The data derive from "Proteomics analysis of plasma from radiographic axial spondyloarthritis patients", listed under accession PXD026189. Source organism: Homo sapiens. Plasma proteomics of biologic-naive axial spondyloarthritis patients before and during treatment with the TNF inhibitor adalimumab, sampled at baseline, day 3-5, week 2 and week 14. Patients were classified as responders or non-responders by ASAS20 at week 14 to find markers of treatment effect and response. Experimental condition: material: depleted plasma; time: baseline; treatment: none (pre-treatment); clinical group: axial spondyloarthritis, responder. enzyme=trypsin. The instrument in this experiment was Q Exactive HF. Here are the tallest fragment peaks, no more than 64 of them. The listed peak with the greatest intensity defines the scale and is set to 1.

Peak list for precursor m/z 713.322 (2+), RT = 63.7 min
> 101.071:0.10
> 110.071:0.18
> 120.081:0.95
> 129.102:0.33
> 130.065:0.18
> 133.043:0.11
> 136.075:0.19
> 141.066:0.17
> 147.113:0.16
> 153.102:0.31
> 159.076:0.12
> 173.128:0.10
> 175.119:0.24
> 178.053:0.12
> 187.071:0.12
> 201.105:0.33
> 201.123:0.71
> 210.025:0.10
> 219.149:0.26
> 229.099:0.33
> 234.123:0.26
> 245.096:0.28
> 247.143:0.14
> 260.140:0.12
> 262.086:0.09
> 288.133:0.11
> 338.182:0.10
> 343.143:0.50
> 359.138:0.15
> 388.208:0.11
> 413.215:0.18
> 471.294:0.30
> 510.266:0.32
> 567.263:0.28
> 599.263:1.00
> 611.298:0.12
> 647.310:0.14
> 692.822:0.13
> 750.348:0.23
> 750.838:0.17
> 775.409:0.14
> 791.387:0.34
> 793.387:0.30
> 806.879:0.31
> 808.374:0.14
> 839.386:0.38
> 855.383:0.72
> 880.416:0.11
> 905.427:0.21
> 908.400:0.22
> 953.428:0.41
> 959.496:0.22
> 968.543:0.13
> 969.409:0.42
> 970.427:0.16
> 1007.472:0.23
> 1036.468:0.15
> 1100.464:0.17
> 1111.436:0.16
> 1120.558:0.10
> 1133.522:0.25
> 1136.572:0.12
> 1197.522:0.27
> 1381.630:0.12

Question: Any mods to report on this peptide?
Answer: Yes. Reportable: oxidation on M4 and carbamidomethylation on C8.

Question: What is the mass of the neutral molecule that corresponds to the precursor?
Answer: The calculation (m/z − 1.00728) × 2 returns 1424.629 Da.

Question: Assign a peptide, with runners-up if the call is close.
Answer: DIPM[+15.9949]NPMC[+57.0215]IYR
Confidence: 0.98

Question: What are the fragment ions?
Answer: y9++ = 599.263 | a2 = 201.123 | int NPM = 343.143 | y7 = 953.428 | y6 = 839.386 | y9-CH4SO++ = 567.263 | y9 = 1197.522 | y9-CH4SO = 1133.522 | y1 = 175.119 | Imm-Y = 136.075 | y8 = 1100.464 | int PM[+15.9949]N = 359.138 | y8-CH4SO = 1036.468 | y4 = 611.298 | Imm-C(cam) = 133.043 | y2 = 338.182

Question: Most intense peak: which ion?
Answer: m/z 599.263, ion y9++, the last 9 residues (PMNPMCIYR), charge 2+.

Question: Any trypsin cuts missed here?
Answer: None were missed.

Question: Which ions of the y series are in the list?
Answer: y1, y2, y4, y6, y7, y8 and y9.